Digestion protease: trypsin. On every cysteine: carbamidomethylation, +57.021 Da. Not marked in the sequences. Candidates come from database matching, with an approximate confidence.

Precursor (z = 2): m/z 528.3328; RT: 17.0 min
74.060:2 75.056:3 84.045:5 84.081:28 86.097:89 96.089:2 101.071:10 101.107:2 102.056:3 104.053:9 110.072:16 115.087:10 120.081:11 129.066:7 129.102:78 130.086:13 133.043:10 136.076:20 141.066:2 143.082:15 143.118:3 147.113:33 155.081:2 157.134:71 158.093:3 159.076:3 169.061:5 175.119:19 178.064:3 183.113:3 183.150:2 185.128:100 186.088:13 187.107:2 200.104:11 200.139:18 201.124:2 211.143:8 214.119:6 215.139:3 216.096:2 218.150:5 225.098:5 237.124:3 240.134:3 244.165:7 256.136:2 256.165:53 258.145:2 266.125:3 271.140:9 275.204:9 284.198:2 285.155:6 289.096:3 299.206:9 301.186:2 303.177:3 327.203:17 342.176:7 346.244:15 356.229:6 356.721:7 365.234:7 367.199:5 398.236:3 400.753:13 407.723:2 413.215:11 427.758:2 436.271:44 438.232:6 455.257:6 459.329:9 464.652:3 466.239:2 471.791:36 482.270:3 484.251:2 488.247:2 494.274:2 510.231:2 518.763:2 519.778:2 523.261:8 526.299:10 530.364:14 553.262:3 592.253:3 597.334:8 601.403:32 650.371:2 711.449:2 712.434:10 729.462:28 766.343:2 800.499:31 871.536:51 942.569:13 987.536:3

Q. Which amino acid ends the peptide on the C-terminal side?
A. Lysine, written K.

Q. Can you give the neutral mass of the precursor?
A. 1054.651 Da, i.e. (m/z − 1.00728) × 2.

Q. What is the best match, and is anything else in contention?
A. LAAAQAAIAKK (prob. 99%)

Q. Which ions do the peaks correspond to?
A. 84.045: Imm-Q-NH3; 84.081: Imm-K-NH3; 86.097: Imm-L/I; 101.071: Imm-Q; 101.107: Imm-K; 115.087: internal AA-CO; 129.102: y1-H2O; 130.086: y1-NH3; 143.082: internal AA; 147.113: y1; 157.134: a2; 185.128: b2; 200.104: internal AQ; 200.139: internal AK; 214.119: internal AAA; 256.165: b3; 271.140: internal AAQ; 275.204: y2; 299.206: a4; 327.203: b4; 342.176: internal AAAQ; 346.244: y3; 356.721: y7-NH3²⁺; 365.234: y7²⁺; 400.753: y8²⁺; 427.758: y9-NH3²⁺; 436.271: y9²⁺; 438.232: b5-NH3; 455.257: b5; 459.329: y4; 471.791: y10²⁺; 526.299: b6; 530.364: y5; 597.334: b7; 601.403: y6; 712.434: y7-NH3; 729.462: y7; 800.499: y8; 871.536: y9; 942.569: y10

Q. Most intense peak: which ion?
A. The m/z 185.128 peak is b2, meaning the first 2 residues (LA), charge 1+.

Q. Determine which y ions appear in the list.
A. y1, y2, y3, y4, y5, y6, y7, y8, y9 and y10.

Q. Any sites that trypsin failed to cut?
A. 1 missed, following K10.

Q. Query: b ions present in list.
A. b2, b3, b4, b5, b6 and b7.